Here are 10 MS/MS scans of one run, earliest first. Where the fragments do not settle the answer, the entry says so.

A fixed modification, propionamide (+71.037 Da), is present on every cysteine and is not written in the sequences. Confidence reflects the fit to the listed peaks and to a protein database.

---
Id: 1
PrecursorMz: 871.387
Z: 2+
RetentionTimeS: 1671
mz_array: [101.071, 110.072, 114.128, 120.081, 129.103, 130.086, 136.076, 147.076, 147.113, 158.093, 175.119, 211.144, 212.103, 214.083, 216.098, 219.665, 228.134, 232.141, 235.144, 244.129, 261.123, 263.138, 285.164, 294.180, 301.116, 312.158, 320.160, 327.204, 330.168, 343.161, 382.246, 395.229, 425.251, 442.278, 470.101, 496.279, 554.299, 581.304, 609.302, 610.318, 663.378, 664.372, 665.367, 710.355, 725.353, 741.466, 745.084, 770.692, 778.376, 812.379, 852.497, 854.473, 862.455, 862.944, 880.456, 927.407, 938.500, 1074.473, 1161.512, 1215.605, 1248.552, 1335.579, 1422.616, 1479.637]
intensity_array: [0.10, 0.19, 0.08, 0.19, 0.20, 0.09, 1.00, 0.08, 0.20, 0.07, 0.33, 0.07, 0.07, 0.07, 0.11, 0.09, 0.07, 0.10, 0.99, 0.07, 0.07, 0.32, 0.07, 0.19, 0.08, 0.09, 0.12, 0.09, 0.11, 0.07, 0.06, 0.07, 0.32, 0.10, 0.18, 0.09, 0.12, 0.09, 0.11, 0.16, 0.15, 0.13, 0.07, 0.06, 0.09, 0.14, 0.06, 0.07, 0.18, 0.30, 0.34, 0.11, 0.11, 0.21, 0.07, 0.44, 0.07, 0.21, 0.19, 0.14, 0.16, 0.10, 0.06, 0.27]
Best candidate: YVGSSSSFN[Deamidated]SDNTTFK, very strong
Fragment ions: 120.081 [Imm-F], 129.103 [y1-H2O], 130.086 [y1-NH3], 136.076 [Imm-Y], 147.113 [y1], 216.098 [internal NT], 235.144 [a2], 244.129 [internal VGS], 263.138 [b2], 294.180 [y2], 320.160 [b3], 395.229 [y3], 496.279 [y4], 610.318 [y5], 725.353 [y6], 812.379 [y7], 927.407 [y8], 1074.473 [y9], 1161.512 [y10], 1248.552 [y11], 1335.579 [y12], 1422.616 [y13], 1479.637 [y14]

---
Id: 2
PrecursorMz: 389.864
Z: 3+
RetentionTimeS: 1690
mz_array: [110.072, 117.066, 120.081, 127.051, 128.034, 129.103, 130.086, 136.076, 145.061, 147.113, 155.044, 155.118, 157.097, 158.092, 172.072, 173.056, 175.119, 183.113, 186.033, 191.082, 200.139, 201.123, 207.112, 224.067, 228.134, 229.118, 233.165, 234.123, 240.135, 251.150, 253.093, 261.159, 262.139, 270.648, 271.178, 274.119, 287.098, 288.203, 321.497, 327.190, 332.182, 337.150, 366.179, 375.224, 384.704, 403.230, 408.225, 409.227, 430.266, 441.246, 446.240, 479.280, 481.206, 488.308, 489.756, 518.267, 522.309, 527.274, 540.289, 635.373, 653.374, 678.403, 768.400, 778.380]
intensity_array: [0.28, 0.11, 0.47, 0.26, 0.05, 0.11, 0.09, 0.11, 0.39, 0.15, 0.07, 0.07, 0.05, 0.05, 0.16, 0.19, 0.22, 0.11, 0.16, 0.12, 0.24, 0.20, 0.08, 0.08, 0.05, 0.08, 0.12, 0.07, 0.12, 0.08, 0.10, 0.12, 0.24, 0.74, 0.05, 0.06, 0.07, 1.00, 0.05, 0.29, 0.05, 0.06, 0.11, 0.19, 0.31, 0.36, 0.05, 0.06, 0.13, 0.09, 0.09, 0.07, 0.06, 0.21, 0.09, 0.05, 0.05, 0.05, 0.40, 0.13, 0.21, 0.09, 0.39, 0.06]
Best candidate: NGN[Deamidated]IDLHDLR, weak / N[Deamidated]GNIDLHDLR, weak
Fragment ions (top candidate): 110.072 [Imm-H], 145.061 [internal GN[Deamidated]-CO], 155.044 [b2-NH3], 158.092 [y1-NH3], 172.072 [b2], 173.056 [internal GN[Deamidated]], 175.119 [y1], 201.123 [internal N[Deamidated]I-CO], 229.118 [internal N[Deamidated]I], 251.150 [internal LH], 253.093 [internal HD], 270.648 [y4^2+], 271.178 [y2-NH3], 287.098 [b3], 288.203 [y2], 327.190 [y5^2+], 366.179 [internal DLH], 384.704 [y6^2+], 403.230 [y3], 441.246 [y7^2+], 481.206 [internal DLHD], 489.756 [y8-H2O^2+], 518.267 [y9-H2O^2+], 527.274 [y9^2+], 540.289 [y4], 653.374 [y5], 768.400 [y6]

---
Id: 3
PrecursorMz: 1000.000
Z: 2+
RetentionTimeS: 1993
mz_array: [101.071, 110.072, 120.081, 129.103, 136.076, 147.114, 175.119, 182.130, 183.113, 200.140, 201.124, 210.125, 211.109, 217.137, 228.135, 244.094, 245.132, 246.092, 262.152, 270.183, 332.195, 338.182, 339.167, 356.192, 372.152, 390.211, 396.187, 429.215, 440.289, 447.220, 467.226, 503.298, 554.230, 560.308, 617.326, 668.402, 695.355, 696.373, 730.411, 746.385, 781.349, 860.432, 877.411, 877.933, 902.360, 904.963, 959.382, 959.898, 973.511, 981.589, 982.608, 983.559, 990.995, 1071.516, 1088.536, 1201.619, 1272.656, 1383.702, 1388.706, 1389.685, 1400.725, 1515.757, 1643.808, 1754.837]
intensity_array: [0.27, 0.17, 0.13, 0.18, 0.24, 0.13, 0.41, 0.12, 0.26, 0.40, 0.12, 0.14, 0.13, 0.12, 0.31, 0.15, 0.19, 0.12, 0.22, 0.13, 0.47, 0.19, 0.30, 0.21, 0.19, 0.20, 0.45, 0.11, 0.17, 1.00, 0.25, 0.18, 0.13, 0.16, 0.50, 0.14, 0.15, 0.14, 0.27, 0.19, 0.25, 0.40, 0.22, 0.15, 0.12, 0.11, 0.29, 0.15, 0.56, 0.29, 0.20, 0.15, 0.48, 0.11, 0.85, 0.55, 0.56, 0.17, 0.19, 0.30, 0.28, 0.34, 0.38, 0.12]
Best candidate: QVQGADQALDLNNELQSR, very strong
Fragment ions: 101.071 [a1], 175.119 [y1], 200.140 [a2], 210.125 [b2-H2O], 211.109 [b2-NH3], 228.135 [b2], 244.094 [internal DQ], 262.152 [y2], 338.182 [b3-H2O], 339.167 [b3-NH3], 356.192 [b3], 372.152 [internal QGAD], 390.211 [y3], 396.187 [b4-NH3], 467.226 [b5-NH3], 503.298 [y4], 746.385 [y6], 781.349 [b8-NH3], 860.432 [y7], 877.933 [y16-NH3^2+], 973.511 [y8], 990.995 [parent-H2O^2+], 1071.516 [y9-NH3], 1088.536 [y9], 1201.619 [y10], 1272.656 [y11], 1383.702 [y12-NH3], 1400.725 [y12], 1515.757 [y13], 1643.808 [y15], 1754.837 [y16-NH3]

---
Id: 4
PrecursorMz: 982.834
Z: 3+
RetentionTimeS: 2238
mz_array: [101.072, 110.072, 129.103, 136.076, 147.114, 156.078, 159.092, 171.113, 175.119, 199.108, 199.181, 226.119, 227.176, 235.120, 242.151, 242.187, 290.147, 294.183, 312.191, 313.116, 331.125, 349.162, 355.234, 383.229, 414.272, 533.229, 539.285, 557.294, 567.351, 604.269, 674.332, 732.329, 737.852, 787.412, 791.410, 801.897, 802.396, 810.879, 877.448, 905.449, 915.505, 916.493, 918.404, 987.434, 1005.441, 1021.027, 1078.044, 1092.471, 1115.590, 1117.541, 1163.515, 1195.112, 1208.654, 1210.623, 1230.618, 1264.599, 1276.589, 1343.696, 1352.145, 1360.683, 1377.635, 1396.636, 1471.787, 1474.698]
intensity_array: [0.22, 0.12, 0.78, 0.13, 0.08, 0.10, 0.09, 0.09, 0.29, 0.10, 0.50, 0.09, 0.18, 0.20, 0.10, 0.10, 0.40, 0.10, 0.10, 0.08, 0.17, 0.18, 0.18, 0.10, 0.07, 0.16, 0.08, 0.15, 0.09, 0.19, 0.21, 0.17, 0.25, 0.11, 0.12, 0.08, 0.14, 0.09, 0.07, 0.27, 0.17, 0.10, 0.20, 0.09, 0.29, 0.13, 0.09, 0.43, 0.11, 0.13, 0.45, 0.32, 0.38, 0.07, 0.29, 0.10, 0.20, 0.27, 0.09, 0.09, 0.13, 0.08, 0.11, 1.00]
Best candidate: LIQSDPHNPIDLKPTLASSWQAGADDR isolated at M+1, very strong
Fragment ions: 101.072 [Imm-Q], 110.072 [Imm-H], 159.092 [Imm-W], 171.113 [internal PT-CO], 175.119 [y1], 199.108 [internal PT], 199.181 [a2], 227.176 [b2], 235.120 [internal PH], 242.151 [internal IQ], 242.187 [internal LK], 290.147 [y2], 294.183 [internal PTL-H2O], 312.191 [internal PTL], 313.116 [internal QSD-H2O], 331.125 [internal QSD], 349.162 [internal PHN], 355.234 [b3], 383.229 [internal PTLA], 533.229 [y5], 539.285 [b5-H2O], 557.294 [b5], 567.351 [internal PIDLK], 604.269 [y6], 674.332 [internal PHNPID], 732.329 [y7], 737.852 [y14^2+], 791.410 [b7], 801.897 [y15^2+], 802.396 [y15^2+ isotope], 877.448 [a8], 905.449 [b8], 918.404 [y8], 987.434 [y9-H2O], 1005.441 [y9], 1021.027 [y19^2+], 1078.044 [y20^2+], 1092.471 [y10], 1115.590 [b10], 1163.515 [y11], 1195.112 [y22^2+], 1230.618 [b11], 1276.589 [y12], 1343.696 [b12], 1377.635 [y13], 1471.787 [b13], 1474.698 [y14]

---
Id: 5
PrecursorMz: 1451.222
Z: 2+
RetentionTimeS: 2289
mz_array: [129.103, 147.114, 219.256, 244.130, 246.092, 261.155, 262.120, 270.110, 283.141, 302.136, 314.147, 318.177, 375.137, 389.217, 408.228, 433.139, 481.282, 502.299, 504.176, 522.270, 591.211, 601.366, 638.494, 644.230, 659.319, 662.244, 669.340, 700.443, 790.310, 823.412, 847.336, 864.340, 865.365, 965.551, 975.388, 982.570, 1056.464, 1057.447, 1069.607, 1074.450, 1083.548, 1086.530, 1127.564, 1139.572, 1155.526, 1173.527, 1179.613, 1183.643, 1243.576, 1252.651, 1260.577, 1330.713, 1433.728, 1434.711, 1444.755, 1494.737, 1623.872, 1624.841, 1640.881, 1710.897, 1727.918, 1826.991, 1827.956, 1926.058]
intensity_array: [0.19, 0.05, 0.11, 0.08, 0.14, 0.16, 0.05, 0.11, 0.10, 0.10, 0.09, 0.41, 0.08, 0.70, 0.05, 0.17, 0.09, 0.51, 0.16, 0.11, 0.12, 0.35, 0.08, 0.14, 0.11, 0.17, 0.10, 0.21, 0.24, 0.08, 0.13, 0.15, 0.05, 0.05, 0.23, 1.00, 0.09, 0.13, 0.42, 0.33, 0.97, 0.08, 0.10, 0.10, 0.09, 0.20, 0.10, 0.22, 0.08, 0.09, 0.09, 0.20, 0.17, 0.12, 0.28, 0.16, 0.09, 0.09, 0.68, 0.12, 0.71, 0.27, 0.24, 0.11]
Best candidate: ACEESAQGQVVSPVNFNSPGQVVIAGNK isolated at M+1, very strong
Fragment ions: 129.103 [y1-H2O], 147.114 [y1], 244.130 [y2-NH3], 246.092 [b2], 261.155 [y2], 262.120 [internal NF], 283.141 [internal PGQ], 314.147 [internal QGQ], 318.177 [y3], 375.137 [b3], 389.217 [y4], 433.139 [internal CEE], 481.282 [internal PGQVV], 502.299 [y5], 504.176 [b4], 591.211 [b5], 601.366 [y6], 644.230 [b6-H2O], 659.319 [internal PVNFNS], 662.244 [b6], 700.443 [y7], 790.310 [b7], 847.336 [b8], 965.551 [y10-NH3], 975.388 [b9], 982.570 [y10], 1069.607 [y11], 1074.450 [b10], 1155.526 [b11-H2O], 1173.527 [b11], 1183.643 [y12], 1260.577 [b12], 1330.713 [y13], 1444.755 [y14], 1623.872 [y16-NH3], 1640.881 [y16], 1710.897 [y17-NH3], 1727.918 [y17], 1826.991 [y18], 1926.058 [y19]

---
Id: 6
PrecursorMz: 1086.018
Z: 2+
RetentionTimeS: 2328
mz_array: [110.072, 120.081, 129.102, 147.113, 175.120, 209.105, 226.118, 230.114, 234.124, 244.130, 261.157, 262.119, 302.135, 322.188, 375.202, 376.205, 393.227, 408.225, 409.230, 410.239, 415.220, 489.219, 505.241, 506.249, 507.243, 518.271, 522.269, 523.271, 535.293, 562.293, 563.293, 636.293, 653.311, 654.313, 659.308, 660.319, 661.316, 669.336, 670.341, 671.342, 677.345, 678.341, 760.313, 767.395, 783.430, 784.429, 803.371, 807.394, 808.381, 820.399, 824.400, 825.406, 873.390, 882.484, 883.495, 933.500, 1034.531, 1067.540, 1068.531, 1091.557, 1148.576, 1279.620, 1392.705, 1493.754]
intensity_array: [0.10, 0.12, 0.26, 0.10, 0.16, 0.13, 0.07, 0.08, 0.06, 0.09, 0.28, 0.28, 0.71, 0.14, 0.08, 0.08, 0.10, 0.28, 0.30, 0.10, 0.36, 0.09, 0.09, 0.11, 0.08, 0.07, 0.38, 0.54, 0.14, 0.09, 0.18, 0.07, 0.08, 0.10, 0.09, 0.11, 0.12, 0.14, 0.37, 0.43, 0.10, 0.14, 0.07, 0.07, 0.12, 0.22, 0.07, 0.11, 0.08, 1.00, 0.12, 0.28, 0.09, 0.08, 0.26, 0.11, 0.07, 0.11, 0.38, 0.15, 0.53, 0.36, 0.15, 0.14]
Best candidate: DGTSTSQTLMGGTIPGMTTGTR isolated at M+1, strong
Fragment ions: 175.120 [y1], 535.293 [y5], 760.313 [b8-H2O], 803.371 [y8-NH3], 820.399 [y8], 873.390 [b9-H2O], 1034.531 [y10], 1091.557 [y11], 1148.576 [y12], 1279.620 [y13], 1392.705 [y14], 1493.754 [y15]

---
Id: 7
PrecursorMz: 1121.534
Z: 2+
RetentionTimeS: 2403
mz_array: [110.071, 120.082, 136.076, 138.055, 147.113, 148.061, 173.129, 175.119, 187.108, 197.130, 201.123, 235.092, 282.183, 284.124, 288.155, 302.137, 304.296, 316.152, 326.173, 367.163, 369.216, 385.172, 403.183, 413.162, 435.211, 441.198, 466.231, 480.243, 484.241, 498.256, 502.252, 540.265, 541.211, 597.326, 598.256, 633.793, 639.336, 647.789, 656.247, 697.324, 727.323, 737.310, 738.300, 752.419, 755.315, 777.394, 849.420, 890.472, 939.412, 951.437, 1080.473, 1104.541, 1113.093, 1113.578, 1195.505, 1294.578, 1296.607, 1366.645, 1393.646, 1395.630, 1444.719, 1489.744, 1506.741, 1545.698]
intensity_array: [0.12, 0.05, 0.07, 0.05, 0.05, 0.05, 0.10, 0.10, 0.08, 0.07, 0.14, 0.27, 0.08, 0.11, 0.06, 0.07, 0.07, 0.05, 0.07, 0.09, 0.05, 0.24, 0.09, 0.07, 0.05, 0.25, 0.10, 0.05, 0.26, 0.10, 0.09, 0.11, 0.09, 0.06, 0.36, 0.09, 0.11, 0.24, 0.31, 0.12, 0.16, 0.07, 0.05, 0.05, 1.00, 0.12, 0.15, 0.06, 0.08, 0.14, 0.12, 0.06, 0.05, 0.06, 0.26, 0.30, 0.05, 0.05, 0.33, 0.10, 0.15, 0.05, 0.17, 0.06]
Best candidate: SGMHQDVPVEDVVIN[Deamidated]SVTVSE, strong
Fragment ions: 110.071 [Imm-H], 148.061 [y1], 173.129 [internal VT-CO], 187.108 [internal SV], 197.130 [internal VP], 201.123 [internal VT], 235.092 [y2], 284.124 [internal N[Deamidated]SV-H2O], 288.155 [internal SVT], 302.137 [internal N[Deamidated]SV], 316.152 [y3-H2O], 326.173 [internal PVE], 403.183 [internal N[Deamidated]SVT], 413.162 [b4], 435.211 [y4], 441.198 [internal PVED], 540.265 [internal PVEDV], 541.211 [b5], 598.256 [b11^2+], 639.336 [internal PVEDVV], 647.789 [b12^2+], 656.247 [b6], 697.324 [b13^2+], 727.323 [a7], 737.310 [b7-H2O], 755.315 [b7], 849.420 [y8], 951.437 [b9], 1080.473 [b10], 1195.505 [b11], 1294.578 [b12], 1393.646 [b13], 1506.741 [b14]

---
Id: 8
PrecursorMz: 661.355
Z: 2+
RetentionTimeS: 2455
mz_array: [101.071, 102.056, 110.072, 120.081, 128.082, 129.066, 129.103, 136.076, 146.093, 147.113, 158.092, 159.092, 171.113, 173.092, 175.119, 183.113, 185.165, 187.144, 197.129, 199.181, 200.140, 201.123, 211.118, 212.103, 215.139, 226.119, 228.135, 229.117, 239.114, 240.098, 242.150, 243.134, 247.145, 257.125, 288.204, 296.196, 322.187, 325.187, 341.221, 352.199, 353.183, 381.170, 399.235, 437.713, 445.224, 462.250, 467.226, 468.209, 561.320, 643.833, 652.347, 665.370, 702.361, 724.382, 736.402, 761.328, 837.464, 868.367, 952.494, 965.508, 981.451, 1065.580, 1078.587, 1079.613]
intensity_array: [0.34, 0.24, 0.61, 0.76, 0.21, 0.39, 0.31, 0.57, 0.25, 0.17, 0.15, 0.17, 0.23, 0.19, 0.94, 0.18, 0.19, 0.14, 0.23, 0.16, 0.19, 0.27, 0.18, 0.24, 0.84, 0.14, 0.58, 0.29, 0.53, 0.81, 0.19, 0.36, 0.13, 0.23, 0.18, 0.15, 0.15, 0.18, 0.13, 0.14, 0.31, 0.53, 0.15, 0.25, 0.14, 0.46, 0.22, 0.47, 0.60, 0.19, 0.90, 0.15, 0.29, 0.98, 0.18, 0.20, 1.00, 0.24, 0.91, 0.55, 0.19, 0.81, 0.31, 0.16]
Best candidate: QQLDLYVCLR, very strong
Fragment ions: 101.071 [a1], 136.076 [Imm-Y], 158.092 [y1-NH3], 175.119 [y1], 201.123 [internal LD-CO], 229.117 [internal LD], 239.114 [b2-H2O], 240.098 [b2-NH3], 242.150 [internal QL], 257.125 [b2], 288.204 [y2], 352.199 [b3-H2O], 353.183 [b3-NH3], 445.224 [y3-NH3], 462.250 [y3], 467.226 [b4-H2O], 468.209 [b4-NH3], 561.320 [y4], 652.347 [parent-H2O^2+], 724.382 [y5], 837.464 [y6], 952.494 [y7], 1065.580 [y8]

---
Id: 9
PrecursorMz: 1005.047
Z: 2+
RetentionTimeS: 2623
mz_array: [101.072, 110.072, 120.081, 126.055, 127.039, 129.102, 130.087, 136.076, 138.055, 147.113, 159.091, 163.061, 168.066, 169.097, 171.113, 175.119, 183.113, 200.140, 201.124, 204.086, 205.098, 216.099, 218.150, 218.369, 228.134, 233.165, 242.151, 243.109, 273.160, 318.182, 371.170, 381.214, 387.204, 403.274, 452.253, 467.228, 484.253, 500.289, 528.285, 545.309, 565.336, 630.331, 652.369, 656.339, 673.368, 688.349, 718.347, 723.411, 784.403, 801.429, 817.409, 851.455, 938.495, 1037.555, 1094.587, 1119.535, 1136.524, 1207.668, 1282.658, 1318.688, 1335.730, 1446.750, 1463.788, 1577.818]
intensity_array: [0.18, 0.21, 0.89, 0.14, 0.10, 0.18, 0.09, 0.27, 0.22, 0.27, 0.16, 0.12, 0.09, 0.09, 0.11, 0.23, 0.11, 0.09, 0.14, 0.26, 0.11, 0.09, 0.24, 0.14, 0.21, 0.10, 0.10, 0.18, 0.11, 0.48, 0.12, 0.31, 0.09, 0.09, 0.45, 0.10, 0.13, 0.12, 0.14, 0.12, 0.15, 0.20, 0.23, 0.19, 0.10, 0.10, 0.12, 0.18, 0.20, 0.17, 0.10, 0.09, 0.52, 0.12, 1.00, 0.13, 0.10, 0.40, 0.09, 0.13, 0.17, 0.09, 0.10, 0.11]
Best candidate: IGFLNQQIGVSQASIAYAK isolated at M+1, very strong
Fragment ions: 101.072 [Imm-Q], 120.081 [Imm-F], 129.102 [y1-H2O], 130.087 [y1-NH3], 136.076 [Imm-Y], 147.113 [y1], 171.113 [b2], 200.140 [y2-H2O], 201.124 [y2-NH3], 205.098 [internal GF], 216.099 [internal SQ], 218.150 [y2], 228.134 [internal LN], 242.151 [internal QI], 243.109 [internal NQ], 318.182 [b3], 371.170 [internal NQQ], 381.214 [y3], 452.253 [y4], 484.253 [internal LNQQ], 528.285 [b5-NH3], 545.309 [b5], 565.336 [y5], 652.369 [y6], 656.339 [b6-NH3], 673.368 [b6], 723.411 [y7], 784.403 [b7-NH3], 801.429 [b7], 938.495 [y9], 1037.555 [y10], 1094.587 [y11], 1207.668 [y12], 1335.730 [y13], 1446.750 [y14-NH3], 1463.788 [y14], 1577.818 [y15]

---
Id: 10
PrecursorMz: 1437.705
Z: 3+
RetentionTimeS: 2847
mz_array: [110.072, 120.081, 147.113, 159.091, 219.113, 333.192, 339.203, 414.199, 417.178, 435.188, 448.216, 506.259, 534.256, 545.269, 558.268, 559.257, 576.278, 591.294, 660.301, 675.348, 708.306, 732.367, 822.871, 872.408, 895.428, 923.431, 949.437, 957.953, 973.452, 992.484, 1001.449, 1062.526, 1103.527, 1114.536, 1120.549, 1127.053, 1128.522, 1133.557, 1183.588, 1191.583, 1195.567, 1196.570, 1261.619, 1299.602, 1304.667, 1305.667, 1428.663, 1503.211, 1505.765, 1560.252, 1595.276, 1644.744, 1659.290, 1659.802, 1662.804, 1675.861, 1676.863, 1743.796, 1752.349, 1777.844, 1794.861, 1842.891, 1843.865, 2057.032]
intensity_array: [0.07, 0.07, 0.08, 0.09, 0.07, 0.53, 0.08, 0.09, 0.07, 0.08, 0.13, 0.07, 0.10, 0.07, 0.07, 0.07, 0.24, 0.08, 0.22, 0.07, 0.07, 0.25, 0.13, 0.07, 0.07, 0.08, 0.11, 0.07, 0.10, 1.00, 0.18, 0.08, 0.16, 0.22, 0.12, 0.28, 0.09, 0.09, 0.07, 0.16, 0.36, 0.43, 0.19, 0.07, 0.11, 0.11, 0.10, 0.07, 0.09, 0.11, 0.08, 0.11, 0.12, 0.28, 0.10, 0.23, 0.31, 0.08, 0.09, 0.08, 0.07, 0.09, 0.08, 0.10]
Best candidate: AFSEVCVGHLGQETDVVTLPIQHDSAAELAQPYGVQDWK isolated at M+2, very strong
Fragment ions: 110.072 [Imm-H], 120.081 [Imm-F], 147.113 [y1], 159.091 [Imm-W], 219.113 [b2], 333.192 [y2], 339.203 [internal PIQ], 417.178 [b4-H2O], 435.188 [b4], 448.216 [y3], 506.259 [a5], 534.256 [b5], 545.269 [internal PYGVQ], 558.268 [y4-H2O], 559.257 [y4-NH3], 576.278 [y4], 660.301 [internal PYGVQD], 675.348 [y5], 708.306 [b6], 732.367 [y6], 822.871 [b15^2+], 872.408 [b16^2+], 895.428 [y7], 949.437 [y17-NH3^2+], 957.953 [y17^2+], 973.452 [a9], 992.484 [y8], 1001.449 [b9], 1103.527 [y9-NH3], 1114.536 [b10], 1120.549 [y9], 1127.053 [y20^2+], 1183.588 [y21^2+], 1191.583 [y10], 1299.602 [b12], 1304.667 [y11], 1305.667 [y11 isotope], 1428.663 [b13], 1503.211 [b28^2+], 1505.765 [y27^2+], 1595.276 [b30^2+], 1644.744 [b15], 1659.290 [b31^2+], 1659.802 [b31^2+ isotope], 1662.804 [y15], 1743.796 [b16], 1777.844 [y16], 1842.891 [b17], 2057.032 [b19]

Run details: Proteins were digested with trypsin. Which instrument? Q Exactive.